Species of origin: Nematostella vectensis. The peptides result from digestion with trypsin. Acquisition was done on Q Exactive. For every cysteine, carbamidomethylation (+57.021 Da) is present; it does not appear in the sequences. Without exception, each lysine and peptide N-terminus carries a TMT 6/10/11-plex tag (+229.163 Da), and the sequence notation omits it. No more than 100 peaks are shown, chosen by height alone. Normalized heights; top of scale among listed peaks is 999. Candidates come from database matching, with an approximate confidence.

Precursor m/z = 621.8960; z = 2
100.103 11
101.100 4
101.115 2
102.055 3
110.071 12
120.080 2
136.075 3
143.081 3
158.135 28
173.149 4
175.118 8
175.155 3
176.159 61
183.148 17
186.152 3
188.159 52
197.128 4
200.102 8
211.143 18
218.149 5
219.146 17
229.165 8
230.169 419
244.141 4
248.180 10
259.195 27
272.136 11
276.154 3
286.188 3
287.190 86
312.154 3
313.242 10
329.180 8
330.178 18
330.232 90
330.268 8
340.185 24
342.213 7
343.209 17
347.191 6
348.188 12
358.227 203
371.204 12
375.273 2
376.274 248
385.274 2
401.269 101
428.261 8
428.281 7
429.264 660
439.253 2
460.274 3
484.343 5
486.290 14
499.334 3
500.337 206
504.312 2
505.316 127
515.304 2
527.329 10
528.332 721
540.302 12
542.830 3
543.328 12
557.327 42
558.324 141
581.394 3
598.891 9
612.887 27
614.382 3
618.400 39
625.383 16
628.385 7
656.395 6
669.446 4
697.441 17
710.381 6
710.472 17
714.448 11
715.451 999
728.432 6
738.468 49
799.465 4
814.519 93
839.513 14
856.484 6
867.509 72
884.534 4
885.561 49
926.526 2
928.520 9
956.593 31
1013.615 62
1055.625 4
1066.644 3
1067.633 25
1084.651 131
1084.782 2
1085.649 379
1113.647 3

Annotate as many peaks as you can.
376.27,y1 +K
505.32,y2 +E
618.40,y3 +L
715.45,y4 +P
814.52,y5 +V
885.56,y6 +A
956.59,y7 +A
287.19,b1 +G
358.23,b2 +A
429.26,b3 +A
528.33,b4 +V
625.38,b5 +P
738.47,b6 +L
867.51,b7 +E
697.44,y4-18
259.20,a1
330.23,a2
401.27,a3
500.34,a4
710.47,a6
839.51,a7
612.89,precursor-18(2+)
143.08,internal AA
183.15,internal PL-28
197.13,internal VP
211.14,internal PL
340.19,internal PLE
439.25,internal VPLE
102.06,imm E
230.17,intact tag

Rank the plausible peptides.
GAAVPLEK
Confidence: 99%

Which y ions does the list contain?
y1, y2, y3, y4, y5, y6 and y7.

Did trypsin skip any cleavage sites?
No site was missed.

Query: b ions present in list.
b1, b2, b3, b4, b5, b6 and b7.

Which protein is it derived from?
phosphoenolpyruvate carboxykinase (GTP) (NEMVEDRAFT_v1g166171, A7S417), residues 60 to 67; the same sequence is also encoded elsewhere (other genes: 1).